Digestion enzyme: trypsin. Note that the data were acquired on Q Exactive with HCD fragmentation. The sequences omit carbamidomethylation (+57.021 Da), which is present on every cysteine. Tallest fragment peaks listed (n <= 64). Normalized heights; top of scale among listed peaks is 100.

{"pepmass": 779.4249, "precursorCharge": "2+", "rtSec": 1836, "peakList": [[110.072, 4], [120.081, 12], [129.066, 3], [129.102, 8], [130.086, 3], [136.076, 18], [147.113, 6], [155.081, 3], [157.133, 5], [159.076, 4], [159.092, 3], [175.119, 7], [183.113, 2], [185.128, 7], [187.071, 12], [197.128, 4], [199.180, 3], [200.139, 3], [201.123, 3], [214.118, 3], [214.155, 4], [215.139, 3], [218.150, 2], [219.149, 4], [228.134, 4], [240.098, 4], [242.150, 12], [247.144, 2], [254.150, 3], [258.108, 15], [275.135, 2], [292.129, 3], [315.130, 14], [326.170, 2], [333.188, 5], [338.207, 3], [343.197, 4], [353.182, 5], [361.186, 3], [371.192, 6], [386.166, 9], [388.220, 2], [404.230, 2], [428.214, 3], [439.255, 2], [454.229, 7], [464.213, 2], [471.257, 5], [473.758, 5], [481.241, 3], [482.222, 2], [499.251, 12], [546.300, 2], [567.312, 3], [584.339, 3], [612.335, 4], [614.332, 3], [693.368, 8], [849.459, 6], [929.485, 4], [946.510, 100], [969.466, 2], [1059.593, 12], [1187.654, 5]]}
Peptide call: VAGE[+14.0157]QLPGVFNVSAR
Confidence in the match: about even
Observed mass: 1556.835 Da
Ion assignments: 175.119 y(1); 333.188 y(3); 546.300 y(5); 693.368 y(6); 849.459 y(8); 946.510 y(9); 473.758 y(9)++; 1059.593 y(10); 1187.654 y(11); 228.134 b(3); 371.192 b(4); 499.251 b(5); 612.335 b(6); 929.485 y(9)-NH3; 353.182 b(4)-H2O; 481.241 b(5)-H2O; 482.222 b(5)-NH3; 200.139 a(3); 343.197 a(4); 471.257 a(5); 584.339 a(6); 129.066 int(AG); 155.081 int(PG); 159.076 int(SA); 214.118 int(NV); 214.155 int(QL-CO); 219.149 int(VF-CO); 242.150 int(QL); 247.144 int(VF); 254.150 int(PGV); 361.186 int(VFN); 614.332 int(PGVFNV); 120.081 imm. F